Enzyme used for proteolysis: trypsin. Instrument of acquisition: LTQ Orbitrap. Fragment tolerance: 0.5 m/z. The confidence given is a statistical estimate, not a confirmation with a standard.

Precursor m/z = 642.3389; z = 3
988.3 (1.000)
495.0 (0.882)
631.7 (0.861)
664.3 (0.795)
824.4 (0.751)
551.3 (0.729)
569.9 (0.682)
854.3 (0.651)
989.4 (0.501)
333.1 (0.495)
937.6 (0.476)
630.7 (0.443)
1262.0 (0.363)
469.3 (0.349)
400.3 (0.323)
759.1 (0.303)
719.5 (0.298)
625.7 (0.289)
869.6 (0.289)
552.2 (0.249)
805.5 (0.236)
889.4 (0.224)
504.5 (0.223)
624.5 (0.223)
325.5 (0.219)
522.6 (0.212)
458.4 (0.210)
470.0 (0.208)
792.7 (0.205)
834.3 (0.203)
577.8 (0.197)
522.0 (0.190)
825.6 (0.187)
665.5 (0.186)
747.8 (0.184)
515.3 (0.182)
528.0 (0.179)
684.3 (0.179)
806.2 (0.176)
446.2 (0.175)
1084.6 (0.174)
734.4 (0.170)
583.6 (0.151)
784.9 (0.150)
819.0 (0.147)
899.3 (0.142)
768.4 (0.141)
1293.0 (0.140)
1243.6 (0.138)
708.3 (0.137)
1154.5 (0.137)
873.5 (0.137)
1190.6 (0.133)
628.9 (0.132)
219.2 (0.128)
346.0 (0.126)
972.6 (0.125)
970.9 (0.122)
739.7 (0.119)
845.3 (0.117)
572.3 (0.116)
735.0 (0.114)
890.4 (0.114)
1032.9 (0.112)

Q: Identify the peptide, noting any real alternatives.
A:
1) FAPAAPVVALPNLPS[Phospho]PAGR (high)

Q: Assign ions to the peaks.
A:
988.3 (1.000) [y9]
495.0 (0.882) [y9++]
631.7 (0.861) [b13++]
664.3 (0.795) [y6]
824.4 (0.751) [b9]
551.3 (0.729) [y10++]
569.9 (0.682) [unassigned]
854.3 (0.651) [y17++]
989.4 (0.501) [y9 M+1]
333.1 (0.495) [unassigned]
937.6 (0.476) [b10]
630.7 (0.443) [unassigned]
1262.0 (0.363) [b13]
469.3 (0.349) [b10++ or y5-H3PO4]
400.3 (0.323) [y4]
759.1 (0.303) [unassigned]
719.5 (0.298) [unassigned]
625.7 (0.289) [unassigned]
869.6 (0.289) [unassigned]
552.2 (0.249) [unassigned]
805.5 (0.236) [y16++]
889.4 (0.224) [y18++]
504.5 (0.223) [unassigned]
624.5 (0.223) [unassigned]
325.5 (0.219) [unassigned]
522.6 (0.212) [unassigned]
458.4 (0.210) [b5]
470.0 (0.208) [unassigned]
792.7 (0.205) [unassigned]
834.3 (0.203) [unassigned]
577.8 (0.197) [unassigned]
522.0 (0.190) [unassigned]
825.6 (0.187) [unassigned]
665.5 (0.186) [unassigned]
747.8 (0.184) [unassigned]
515.3 (0.182) [unassigned]
528.0 (0.179) [unassigned]
684.3 (0.179) [unassigned]
806.2 (0.176) [unassigned]
446.2 (0.175) [y8++ or y9-H3PO4++]
1084.6 (0.174) [unassigned]
734.4 (0.170) [y14++]
583.6 (0.151) [unassigned]
784.9 (0.150) [unassigned]
819.0 (0.147) [unassigned]
899.3 (0.142) [unassigned]
768.4 (0.141) [unassigned]
1293.0 (0.140) [unassigned]
1243.6 (0.138) [unassigned]
708.3 (0.137) [unassigned]
1154.5 (0.137) [unassigned]
873.5 (0.137) [unassigned]
1190.6 (0.133) [unassigned]
628.9 (0.132) [unassigned]
219.2 (0.128) [b2]
346.0 (0.126) [unassigned]
972.6 (0.125) [unassigned]
970.9 (0.122) [unassigned]
739.7 (0.119) [unassigned]
845.3 (0.117) [unassigned]
572.3 (0.116) [unassigned]
735.0 (0.114) [unassigned]
890.4 (0.114) [unassigned]
1032.9 (0.112) [unassigned]

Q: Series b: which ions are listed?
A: b2, b5, b9, b10 and b13.

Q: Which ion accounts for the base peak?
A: m/z: 988.3 | Ion: y9 | Description: the last 9 residues (PNLPSPAGR), charge 1+

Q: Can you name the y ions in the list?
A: y4, y6, y9, y10, y14, y16, y17 and y18.

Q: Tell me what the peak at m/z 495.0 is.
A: Peak m/z 495.0 -> y9++: the last 9 residues (PNLPSPAGR), charge 2+.